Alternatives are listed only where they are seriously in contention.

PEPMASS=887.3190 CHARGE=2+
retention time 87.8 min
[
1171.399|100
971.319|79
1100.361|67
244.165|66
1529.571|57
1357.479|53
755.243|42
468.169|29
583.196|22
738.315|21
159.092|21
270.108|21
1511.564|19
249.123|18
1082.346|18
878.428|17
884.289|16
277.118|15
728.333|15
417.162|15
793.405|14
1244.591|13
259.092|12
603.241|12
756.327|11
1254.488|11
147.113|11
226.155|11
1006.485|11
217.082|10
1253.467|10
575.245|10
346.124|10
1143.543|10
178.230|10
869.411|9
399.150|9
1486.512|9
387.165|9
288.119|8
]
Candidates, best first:
#1 ASEEWAESEGDDSC[Methylthio]GR: 99%
PTMs: methylthio (MMTS) blocking on C14
Formula: C68H100N20O32S2
Cleavages seen: 9 of 15
Species: Mus musculus
Marked peaks:
[
1171.399|100 <y11>
971.319|79 <y9>
1100.361|67 <y10>
244.165|66 <?>
1529.571|57 <?>
1357.479|53 <y12>
755.243|42 <y7>
468.169|29 <y4>
583.196|22 <y5>
738.315|21 <?>
159.092|21 <Imm-W>
270.108|21 <b3-H2O>
1511.564|19 <?>
249.123|18 <?>
1082.346|18 <y10-H2O>
878.428|17 <?>
884.289|16 <y8>
277.118|15 <?>
728.333|15 <?>
417.162|15 <b4>
793.405|14 <?>
1244.591|13 <?>
259.092|12 <int. EE>
603.241|12 <b5>
756.327|11 <?>
1254.488|11 <?>
147.113|11 <?>
226.155|11 <?>
1006.485|11 <?>
217.082|10 <int. SE>
1253.467|10 <?>
575.245|10 <a5>
346.124|10 <int. SEE>
1143.543|10 <?>
178.230|10 <?>
869.411|9 <?>
399.150|9 <b4-H2O>
1486.512|9 <y13>
387.165|9 <int. EWA>
288.119|8 <b3>
]

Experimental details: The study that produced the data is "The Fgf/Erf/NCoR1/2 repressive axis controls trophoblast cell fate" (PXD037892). Taxonomy: Mus musculus. Sample details: strain: TSGFP trophoblast stem cell line; material: trophoblast stem cells; genotype: Tbl1x-3xFlag overexpression; treatment: PD0325901; dose: 3 µM; extract: anti-FLAG co-immunoprecipitation of nuclear extract, on-bead digest; method: Orbitrap Fusion Lumos. Proteolysis was carried out with trypsin. Precursor fragmentation: HCD.